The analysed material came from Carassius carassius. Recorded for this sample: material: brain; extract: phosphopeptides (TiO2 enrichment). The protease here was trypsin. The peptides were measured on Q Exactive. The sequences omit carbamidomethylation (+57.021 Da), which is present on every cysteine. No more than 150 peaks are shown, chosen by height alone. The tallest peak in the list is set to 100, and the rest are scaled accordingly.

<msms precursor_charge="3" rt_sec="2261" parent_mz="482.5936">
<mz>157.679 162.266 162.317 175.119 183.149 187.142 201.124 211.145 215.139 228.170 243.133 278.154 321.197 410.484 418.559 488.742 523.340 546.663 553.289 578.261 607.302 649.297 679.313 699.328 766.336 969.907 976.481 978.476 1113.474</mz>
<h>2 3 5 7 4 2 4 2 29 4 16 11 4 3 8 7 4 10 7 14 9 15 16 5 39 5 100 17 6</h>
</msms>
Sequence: LEVKPLSTGNEMK (confidence 99%)
Mods: none
Chemical formula: C62H108N16O21S
Calculated monoisotopic mass: 1444.7596 Da
Cleavages seen: 6 of 12
Order taken from the database: L1-E2, V3-K4, P5-L6, G9-E11, M12-K13
Explained peaks: internal-PL-CO 183.149, internal-LS 201.124, internal-PL 211.145, a2 215.139, internal-VK 228.170, b2 243.133, y2 278.154, y9^2 488.742, y5 578.261, y6 679.313, y7 766.336, y9 976.481